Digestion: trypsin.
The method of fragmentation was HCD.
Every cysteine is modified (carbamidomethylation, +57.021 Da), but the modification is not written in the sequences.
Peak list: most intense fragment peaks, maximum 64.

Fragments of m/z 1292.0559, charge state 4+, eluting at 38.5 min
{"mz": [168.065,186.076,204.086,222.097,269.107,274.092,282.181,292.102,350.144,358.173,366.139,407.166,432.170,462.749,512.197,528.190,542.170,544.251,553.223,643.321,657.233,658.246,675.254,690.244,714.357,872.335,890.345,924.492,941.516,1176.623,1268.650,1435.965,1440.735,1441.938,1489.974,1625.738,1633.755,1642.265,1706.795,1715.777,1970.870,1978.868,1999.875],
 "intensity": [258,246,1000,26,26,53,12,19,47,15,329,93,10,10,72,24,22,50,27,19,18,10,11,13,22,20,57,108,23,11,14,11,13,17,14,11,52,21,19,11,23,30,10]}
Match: unknown